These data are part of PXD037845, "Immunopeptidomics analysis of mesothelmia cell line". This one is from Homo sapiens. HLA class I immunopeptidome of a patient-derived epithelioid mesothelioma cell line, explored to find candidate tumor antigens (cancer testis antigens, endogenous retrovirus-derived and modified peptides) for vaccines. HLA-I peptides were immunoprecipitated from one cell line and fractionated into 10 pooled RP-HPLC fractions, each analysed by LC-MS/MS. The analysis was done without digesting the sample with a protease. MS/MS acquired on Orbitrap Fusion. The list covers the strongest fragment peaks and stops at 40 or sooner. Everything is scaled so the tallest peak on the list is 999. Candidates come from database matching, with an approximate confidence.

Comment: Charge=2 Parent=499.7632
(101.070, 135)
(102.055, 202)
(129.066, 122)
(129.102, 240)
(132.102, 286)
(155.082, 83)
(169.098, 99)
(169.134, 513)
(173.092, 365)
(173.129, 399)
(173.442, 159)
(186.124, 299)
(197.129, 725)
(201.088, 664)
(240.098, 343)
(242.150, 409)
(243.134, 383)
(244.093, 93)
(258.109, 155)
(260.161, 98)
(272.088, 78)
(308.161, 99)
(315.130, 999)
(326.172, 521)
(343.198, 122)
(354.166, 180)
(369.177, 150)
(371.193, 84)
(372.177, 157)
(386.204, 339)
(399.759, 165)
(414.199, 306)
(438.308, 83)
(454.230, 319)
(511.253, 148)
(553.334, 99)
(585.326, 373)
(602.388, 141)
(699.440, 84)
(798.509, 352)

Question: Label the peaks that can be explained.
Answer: 132.10: y1 | 260.16: y2 | 585.33: y5 | 201.09: b2 | 315.13: b3 | 414.20: b4 | 511.25: b5 | 242.15: y2-H2O | 243.13: y2-NH3 | 371.19: y3-H2O | 372.18: y3-NH3 | 173.09: a2 | 386.20: a4 | 308.16: internal-PVE-H2O | 326.17: internal-PVE | 454.23: internal-PVEQ | 101.07: immonium Q | 102.06: immonium E

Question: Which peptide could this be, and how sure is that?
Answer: AENVPVEQI, probability 0.99

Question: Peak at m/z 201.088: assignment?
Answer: Peak at m/z 201.088, assigned b2: the first 2 residues (AE), charge 1+.